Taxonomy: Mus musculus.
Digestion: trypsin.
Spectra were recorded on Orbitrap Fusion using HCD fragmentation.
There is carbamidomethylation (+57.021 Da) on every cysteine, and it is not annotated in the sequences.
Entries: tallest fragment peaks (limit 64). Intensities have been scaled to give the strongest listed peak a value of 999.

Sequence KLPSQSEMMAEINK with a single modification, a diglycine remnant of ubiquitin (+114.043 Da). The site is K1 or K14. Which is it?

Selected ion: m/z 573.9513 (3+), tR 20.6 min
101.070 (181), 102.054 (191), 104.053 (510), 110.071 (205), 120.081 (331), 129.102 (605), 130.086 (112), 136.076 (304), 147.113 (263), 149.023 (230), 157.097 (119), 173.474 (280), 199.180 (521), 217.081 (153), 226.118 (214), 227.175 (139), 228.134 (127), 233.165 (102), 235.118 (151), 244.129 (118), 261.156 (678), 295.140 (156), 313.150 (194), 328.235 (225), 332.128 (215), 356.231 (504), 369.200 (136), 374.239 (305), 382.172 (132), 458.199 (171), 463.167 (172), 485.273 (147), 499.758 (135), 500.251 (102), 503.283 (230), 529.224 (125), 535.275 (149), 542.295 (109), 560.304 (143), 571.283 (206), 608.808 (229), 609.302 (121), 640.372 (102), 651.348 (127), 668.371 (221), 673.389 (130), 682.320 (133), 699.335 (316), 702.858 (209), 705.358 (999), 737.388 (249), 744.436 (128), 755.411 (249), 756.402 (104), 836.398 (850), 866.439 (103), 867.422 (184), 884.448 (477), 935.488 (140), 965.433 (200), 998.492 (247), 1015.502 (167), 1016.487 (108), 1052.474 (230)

Ion(s) b2 at 356.231, y6 at 705.358 and y7 at 836.398: match for K1, no match for K14. Position of the modification: K1. Written out: K[+114.0429]LPSQSEMMAEINK.

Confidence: confident
What each peak is:
| m/z | ion |
|---|---|
| 147.113 | y1 |
| 261.156 | y2 |
| 374.239 | y3 |
| 503.283 | y4 |
| 705.358 | y6 |
| 836.398 | y7 |
| 965.433 | y8 |
| 1052.474 | y9 |
| 356.231 | b2 |
| 668.371 | b5 |
| 755.411 | b6 |
| 884.448 | b7 |
| 129.102 | y1-H2O |
| 130.086 | y1-NH3 |
| 244.129 | y2-NH3 |
| 485.273 | y4-H2O |
| 651.348 | b5-NH3 |
| 737.388 | b6-H2O |
| 369.200 | b6-H2O++ |
| 866.439 | b7-H2O |
| 867.422 | b7-NH3 |
| 328.235 | a2 |
| 217.081 | internal SE |
| 228.134 | internal IN |
| 295.140 | internal PSQ-H2O |
| 313.150 | internal PSQ |
| 332.128 | internal MAE |
| 463.167 | internal EMMA |
| 529.224 | internal PSQSE |
| 101.070 | immonium Q |
| 102.054 | immonium E |
| 104.053 | immonium M |